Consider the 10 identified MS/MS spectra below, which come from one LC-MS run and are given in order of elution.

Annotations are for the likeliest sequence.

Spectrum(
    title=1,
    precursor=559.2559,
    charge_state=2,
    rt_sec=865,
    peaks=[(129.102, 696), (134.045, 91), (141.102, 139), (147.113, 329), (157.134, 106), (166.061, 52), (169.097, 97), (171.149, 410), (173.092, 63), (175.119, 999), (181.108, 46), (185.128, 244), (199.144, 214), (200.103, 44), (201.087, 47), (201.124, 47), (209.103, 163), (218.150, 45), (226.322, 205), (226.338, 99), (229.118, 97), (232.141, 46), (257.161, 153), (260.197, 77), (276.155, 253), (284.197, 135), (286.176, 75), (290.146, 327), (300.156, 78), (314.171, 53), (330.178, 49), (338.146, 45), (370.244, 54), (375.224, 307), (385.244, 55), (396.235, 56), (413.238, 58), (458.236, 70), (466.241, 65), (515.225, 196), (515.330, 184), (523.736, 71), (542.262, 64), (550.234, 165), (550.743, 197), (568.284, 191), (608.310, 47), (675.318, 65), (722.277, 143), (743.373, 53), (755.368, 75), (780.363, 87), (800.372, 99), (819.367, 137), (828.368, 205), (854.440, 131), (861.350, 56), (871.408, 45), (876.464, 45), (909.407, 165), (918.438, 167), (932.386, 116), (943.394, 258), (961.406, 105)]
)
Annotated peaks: y1+ (175.119) | y2+ (290.146) | y4+ (550.234) | y6+ (722.277) | y9++ (523.736) | b2+ (169.097) | b4+ (396.235) | b6+ (568.284) | b8+ (828.368) | b9+ (943.394) | y7-NH3+ (861.350) | y8-NH3+ (932.386) | y9-NH3++ (515.225) | a2+ (141.102) | a8+ (800.372) | precursor-NH3++ (550.743)
Proposed peptide: APARGDMEDR
Assignment confidence: near certain
Probably mixed in: AHEAQDAGYR (2+), giving b2+ (209.103) | b3+ (338.146) | y4+ (466.241) | y7+ (780.363) | y8+ (909.407)

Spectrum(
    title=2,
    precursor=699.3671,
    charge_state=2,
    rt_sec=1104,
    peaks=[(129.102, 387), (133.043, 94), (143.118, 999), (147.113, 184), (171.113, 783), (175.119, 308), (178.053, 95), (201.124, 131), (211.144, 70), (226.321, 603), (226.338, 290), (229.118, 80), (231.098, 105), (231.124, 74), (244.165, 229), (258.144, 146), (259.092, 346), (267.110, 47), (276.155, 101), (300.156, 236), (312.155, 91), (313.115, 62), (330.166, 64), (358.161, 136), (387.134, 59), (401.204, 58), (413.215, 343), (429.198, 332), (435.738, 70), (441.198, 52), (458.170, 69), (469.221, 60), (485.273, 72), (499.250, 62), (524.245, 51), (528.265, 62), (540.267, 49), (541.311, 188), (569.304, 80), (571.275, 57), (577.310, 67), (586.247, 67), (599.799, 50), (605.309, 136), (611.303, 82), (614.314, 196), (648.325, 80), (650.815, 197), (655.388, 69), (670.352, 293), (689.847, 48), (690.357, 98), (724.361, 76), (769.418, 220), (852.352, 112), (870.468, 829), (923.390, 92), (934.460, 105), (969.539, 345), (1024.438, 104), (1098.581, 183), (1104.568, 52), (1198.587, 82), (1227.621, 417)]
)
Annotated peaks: y1+ (147.113) | y2+ (276.155) | y3+ (413.215) | y4+ (541.311) | y5+ (670.352) | y6+ (769.418) | y7+ (870.468) | y7++ (435.738) | y8+ (969.539) | y8++ (485.273) | y9+ (1098.581) | y10+ (1227.621) | y10++ (614.314) | b2+ (171.113) | b3+ (300.156) | b4+ (429.198) | b5+ (528.265) | y1-H2O+ (129.102) | y2-H2O+ (258.144) | y10-H2O++ (605.309) | b6-H2O+ (611.303) | b10-H2O+ (1104.568) | a2+ (143.118) | a4+ (401.204) | precursor-H2O++ (690.357) | VT internal (201.124) | VE internal (229.118) | EE-CO internal (231.098) | EE internal (259.092) | HE internal (267.110) | EVT-H2O internal (312.155) | EVT internal (330.166) | VEE internal (358.161) | EKHE internal (524.245)
Proposed peptide: AVEEVTVEKHEK
Assignment confidence: near certain

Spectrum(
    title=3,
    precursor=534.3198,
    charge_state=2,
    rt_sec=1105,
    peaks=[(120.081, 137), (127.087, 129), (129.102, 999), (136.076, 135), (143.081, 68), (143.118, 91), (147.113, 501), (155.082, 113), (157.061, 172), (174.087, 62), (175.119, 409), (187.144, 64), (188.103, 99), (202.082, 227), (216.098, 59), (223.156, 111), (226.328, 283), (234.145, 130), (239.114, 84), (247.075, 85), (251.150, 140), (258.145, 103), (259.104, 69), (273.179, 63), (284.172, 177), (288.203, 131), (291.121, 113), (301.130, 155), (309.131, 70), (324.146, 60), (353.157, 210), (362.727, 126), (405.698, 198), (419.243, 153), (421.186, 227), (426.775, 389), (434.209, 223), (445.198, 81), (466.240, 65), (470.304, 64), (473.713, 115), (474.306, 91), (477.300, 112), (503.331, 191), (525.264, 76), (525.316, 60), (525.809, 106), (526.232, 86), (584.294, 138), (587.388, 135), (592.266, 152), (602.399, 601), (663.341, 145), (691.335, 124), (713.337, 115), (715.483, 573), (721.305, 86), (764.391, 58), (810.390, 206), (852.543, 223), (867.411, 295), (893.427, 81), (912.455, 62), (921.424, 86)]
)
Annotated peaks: y1+ (147.113) | y4+ (503.331) | y5+ (602.399) | y6+ (715.483) | y7+ (852.543) | y7++ (426.775) | y8++ (477.300) | b2+ (216.098) | b3+ (353.157) | b4+ (466.240) | y1-H2O+ (129.102) | a2+ (188.103) | precursor-H2O++ (525.316) | precursor-NH3++ (525.809)
Proposed peptide: NTHLVSLRK
Assignment confidence: near certain
Probably mixed in: SNGPENWHK (2+), giving b2+ (202.082) | b3+ (259.104) | y2+ (284.172) | y4+ (584.294) | y5+ (713.337) | y6+ (810.390) | y7+ (867.411)

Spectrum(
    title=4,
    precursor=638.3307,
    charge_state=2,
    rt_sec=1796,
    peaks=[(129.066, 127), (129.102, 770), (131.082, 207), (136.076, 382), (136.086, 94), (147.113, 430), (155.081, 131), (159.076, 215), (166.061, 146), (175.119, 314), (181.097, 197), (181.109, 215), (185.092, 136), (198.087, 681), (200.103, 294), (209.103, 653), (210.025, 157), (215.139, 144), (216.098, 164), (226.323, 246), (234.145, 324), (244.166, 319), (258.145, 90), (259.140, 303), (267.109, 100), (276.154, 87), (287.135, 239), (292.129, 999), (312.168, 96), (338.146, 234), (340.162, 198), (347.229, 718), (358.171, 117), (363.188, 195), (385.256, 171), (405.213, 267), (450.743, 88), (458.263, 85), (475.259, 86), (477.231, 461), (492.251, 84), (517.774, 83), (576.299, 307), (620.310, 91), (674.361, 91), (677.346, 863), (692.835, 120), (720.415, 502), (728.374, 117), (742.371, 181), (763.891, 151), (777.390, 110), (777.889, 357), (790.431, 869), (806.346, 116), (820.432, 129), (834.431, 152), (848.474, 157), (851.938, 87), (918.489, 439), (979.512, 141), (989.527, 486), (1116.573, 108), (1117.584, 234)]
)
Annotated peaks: y1+ (147.113) | y2+ (276.154) | y3+ (363.188) | y4+ (477.231) | y5+ (576.299) | y6+ (677.346) | y7+ (790.431) | y8+ (918.489) | y9+ (989.527) | y11+ (1117.584) | b2+ (159.076) | b3+ (216.098) | b4+ (287.135) | b5+ (358.171) | y1-H2O+ (129.102) | y2-H2O+ (258.145) | y8-H2O++ (450.743) | b3-H2O+ (198.087) | b5-H2O+ (340.162) | a2+ (131.082) | a4+ (259.140) | GAA internal (200.103)
Proposed peptide: GTGAAQLTVNSEK
Assignment confidence: near certain

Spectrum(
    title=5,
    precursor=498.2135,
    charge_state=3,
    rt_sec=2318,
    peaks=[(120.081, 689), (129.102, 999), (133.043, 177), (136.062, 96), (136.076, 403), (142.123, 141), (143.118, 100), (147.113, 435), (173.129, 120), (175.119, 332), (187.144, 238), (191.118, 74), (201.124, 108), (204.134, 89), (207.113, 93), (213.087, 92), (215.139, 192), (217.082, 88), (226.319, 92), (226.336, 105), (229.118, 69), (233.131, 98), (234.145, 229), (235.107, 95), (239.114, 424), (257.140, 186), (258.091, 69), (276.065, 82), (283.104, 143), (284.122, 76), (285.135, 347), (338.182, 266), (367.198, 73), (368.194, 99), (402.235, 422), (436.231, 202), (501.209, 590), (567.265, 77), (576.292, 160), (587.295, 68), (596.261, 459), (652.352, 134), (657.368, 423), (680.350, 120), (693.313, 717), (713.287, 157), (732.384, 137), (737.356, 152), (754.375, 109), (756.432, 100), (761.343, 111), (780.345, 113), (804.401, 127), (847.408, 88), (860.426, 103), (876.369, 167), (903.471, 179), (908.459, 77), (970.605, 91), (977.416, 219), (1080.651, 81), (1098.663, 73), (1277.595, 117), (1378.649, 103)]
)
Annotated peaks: y1+ (175.119) | y3+ (436.231) | y4+ (596.261) | y5+ (693.313) | y6+ (780.345) | b2+ (285.135) | b4+ (501.209) | b6+ (713.287) | a2+ (257.140) | immonium F (120.081) | immonium C(cam) (133.043)
Proposed peptide: HFTDPDSPC(+57.02)FNR
Assignment confidence: near certain
Probably mixed in: LTDC(+57.02)VVMRDPASK (3+), giving y1+ (147.113) | b2+ (215.139) | y2+ (234.145) | y4+ (402.235) | y7+ (804.401) | y8+ (903.471) | y11+ (1277.595) | y12+ (1378.649)

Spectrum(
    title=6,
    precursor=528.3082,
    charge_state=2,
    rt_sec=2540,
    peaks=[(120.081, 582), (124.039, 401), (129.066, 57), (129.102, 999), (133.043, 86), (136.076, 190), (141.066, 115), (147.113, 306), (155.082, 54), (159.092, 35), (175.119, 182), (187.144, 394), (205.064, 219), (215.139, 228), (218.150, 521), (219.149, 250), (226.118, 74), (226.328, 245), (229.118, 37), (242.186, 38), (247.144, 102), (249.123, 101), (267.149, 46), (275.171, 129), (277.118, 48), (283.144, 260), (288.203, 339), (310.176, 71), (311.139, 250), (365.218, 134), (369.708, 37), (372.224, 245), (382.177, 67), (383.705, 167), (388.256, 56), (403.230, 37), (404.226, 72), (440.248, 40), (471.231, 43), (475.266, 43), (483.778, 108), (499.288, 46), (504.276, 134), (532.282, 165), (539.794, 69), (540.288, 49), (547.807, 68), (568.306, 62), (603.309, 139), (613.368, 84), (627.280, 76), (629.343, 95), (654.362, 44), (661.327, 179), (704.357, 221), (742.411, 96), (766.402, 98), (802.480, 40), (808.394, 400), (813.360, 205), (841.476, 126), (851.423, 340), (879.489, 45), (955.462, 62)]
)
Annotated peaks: y1+ (147.113) | y2+ (275.171) | y3+ (372.224) | y6+ (613.368) | y7+ (742.411) | y8+ (841.476) | b2+ (215.139) | y1-H2O+ (129.102) | a2+ (187.144)
Proposed peptide: TLVEAGLPQK
Assignment confidence: near certain
Probably mixed in: GM(+15.99)FTAEDLR (2+), giving y1+ (175.119) | b2+ (205.064) | y2+ (288.203) | y3+ (403.230) | y5+ (603.309) | y6+ (704.357) | y7+ (851.423)

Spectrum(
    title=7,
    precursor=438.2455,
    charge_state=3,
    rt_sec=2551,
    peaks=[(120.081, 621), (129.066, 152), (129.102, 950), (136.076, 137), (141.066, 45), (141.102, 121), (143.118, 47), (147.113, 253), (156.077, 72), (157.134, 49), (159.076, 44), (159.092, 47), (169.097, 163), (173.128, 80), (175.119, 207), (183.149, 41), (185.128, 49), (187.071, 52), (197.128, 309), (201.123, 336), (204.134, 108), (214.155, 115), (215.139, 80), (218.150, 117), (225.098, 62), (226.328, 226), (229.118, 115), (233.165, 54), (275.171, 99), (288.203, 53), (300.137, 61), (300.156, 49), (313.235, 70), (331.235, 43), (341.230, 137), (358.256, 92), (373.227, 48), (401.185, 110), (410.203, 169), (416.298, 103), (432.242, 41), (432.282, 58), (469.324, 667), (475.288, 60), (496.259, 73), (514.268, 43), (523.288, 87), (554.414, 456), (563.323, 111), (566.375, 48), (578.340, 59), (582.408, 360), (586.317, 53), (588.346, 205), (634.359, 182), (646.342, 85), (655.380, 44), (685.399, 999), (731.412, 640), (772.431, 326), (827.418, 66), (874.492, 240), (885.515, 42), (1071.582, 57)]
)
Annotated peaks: y1+ (175.119) | y2+ (288.203) | y3+ (416.298) | y5+ (588.346) | y6+ (685.399) | y7+ (772.431) | y8+ (885.515) | y10+ (1071.582) | b4-H2O+ (410.203) | b5-H2O+ (523.288) | a2+ (214.155) | precursor-H2O+++ (432.242) | IAD internal (300.156)
Proposed peptide: QIADLSPGDKLR
Assignment confidence: near certain
Probably mixed in: RALKIPAMTIAK (3+), giving y1+ (147.113) | y2+ (218.150) | y3+ (331.235) | b3+ (341.230) | y4+ (432.282) | b4+ (469.324) | y5+ (563.323) | b5+ (582.408) | y6+ (634.359) | y7+ (731.412)

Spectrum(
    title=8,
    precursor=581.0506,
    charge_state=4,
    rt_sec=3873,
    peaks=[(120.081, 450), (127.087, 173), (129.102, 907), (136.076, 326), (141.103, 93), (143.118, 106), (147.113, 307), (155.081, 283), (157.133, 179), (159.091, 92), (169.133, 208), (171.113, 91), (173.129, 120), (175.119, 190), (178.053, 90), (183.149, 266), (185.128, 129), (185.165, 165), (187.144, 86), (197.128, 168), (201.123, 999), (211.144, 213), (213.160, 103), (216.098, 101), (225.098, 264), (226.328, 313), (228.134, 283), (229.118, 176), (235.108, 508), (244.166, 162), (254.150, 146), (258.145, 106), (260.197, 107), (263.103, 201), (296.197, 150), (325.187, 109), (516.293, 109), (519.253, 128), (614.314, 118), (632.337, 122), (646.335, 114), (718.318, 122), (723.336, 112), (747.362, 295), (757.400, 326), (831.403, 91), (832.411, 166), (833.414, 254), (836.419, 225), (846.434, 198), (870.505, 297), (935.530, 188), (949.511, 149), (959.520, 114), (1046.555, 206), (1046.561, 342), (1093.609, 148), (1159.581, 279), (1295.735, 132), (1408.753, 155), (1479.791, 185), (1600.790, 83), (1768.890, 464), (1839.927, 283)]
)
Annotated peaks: y1+ (147.113) | y2+ (260.197) | y3++ (187.144) | y14+ (1600.790) | y15++ (836.419) | y16+ (1768.890) | y17+ (1839.927) | b2+ (229.118) | b16++ (831.403) | y1-H2O+ (129.102) | b7-H2O+ (632.337) | a2+ (201.123) | a3+ (258.145) | GPV internal (254.150) | GPVA internal (325.187)
Proposed peptide: DLGPVAPASVKDQDHMASELLK
Assignment confidence: very likely

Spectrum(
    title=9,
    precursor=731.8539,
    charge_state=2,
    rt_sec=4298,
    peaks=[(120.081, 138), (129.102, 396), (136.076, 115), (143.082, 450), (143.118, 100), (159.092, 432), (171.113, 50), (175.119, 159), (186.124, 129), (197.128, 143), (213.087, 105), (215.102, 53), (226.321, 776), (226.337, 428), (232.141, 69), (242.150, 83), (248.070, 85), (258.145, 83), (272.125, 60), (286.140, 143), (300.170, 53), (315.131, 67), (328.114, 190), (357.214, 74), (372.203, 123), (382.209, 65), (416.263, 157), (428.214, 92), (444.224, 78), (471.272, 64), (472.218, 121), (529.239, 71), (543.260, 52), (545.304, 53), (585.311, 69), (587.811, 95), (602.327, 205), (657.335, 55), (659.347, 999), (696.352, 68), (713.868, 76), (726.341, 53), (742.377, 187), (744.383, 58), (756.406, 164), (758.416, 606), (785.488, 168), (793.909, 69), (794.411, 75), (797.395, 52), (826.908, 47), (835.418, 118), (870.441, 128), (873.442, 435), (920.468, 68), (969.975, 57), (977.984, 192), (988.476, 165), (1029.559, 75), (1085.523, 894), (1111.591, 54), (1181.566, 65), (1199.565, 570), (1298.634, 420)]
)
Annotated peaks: y1+ (175.119) | y7+ (785.488) | y9+ (1029.559) | b2+ (248.070) | immonium W (159.092)
Proposed peptide: SC(+57.02)WDEPLSITVR
Assignment confidence: very likely

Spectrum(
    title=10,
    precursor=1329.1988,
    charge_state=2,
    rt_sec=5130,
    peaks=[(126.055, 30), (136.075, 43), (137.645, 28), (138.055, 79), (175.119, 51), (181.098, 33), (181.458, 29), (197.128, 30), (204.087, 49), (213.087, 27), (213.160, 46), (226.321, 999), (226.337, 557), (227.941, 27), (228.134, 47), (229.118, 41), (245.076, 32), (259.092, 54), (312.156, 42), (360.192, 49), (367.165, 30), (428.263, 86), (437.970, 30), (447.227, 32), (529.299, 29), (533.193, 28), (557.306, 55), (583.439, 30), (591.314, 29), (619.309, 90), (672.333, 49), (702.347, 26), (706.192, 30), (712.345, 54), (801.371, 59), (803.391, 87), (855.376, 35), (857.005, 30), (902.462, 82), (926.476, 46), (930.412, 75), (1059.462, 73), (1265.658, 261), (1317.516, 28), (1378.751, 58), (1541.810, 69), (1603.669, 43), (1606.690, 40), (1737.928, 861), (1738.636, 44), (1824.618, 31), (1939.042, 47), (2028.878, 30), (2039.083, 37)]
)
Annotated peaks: y1+ (175.119) | y4+ (447.227) | y7+ (712.345) | y9+ (926.476) | y12+ (1265.658) | y13+ (1378.751) | y14+ (1541.810) | y16+ (1737.928) | y19+ (2039.083) | b2+ (229.118) | b5+ (619.309) | b6-H2O+ (702.347) | b7-H2O+ (803.391) | b8-H2O+ (902.462) | a5+ (591.314) | PVY internal (360.192) | immonium Y (136.075)
Proposed peptide: EVLNYTTVPVYLPEITIGAHQGSR
Assignment confidence: very likely

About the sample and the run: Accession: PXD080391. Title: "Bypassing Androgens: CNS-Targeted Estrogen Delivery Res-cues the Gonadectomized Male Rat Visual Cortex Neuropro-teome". Sample: Rattus norvegicus. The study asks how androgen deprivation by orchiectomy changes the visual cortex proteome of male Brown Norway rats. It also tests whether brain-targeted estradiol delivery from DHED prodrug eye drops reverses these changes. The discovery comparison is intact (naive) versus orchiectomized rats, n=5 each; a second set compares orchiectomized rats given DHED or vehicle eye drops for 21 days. Visual cortex homogenized in 8 M urea, reduced, alkylated, trypsin digested, C18 cleanup; nanoLC on PepMap Neo C18 with Orbitrap Exploris 480, positive mode, DDA (90 min gradient) and DIA (60 min, variable 8 m/z windows). Conditions of this sample: strain: Brown Norway; material: visual cortex. Digestion enzyme: trypsin. Tandem mass spectra were obtained on Orbitrap Exploris 480.